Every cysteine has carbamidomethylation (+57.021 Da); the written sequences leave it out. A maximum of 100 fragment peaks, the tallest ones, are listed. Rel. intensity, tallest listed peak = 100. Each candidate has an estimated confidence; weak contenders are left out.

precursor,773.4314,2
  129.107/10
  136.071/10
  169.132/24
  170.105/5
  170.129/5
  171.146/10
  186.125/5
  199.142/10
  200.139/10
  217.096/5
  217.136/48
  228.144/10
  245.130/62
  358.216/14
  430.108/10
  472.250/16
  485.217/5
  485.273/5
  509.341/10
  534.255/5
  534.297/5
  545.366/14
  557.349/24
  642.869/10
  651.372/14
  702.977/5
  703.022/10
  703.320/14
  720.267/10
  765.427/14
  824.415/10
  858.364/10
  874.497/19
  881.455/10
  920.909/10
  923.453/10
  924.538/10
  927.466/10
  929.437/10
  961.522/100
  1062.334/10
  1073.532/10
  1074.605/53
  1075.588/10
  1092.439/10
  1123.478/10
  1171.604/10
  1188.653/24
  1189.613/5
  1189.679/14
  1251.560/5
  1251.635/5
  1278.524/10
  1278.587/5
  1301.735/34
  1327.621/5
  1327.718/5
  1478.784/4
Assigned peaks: a2 at 217.14; b2 at 245.13; b3 at 358.22; b4 at 472.25; y5 at 545.37; y12^2+ at 651.37; y8 at 874.50; y9 at 961.52; y10 at 1074.61; y11-NH3 at 1171.60; y11 at 1188.65; y12 at 1301.74
Call: IMLNLSDDVATLLK
Assignment confidence: 0.90
Close rivals: -
Modified residues: none | Chemical formula: C68H120N16O22S | Calculated mass: 1544.8484 Da | Mass error: -0.1 ppm | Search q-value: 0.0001

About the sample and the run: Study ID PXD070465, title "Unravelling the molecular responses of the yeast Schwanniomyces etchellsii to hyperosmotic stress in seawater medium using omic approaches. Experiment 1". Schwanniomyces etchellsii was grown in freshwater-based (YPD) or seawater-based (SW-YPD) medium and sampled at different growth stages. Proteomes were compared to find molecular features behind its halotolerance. Sample details: organism: Schwanniomyces etchellsii; strain: CECT 11406; material: yeast cells. Proteins were digested with trypsin. MS used: TripleTOF 6600+.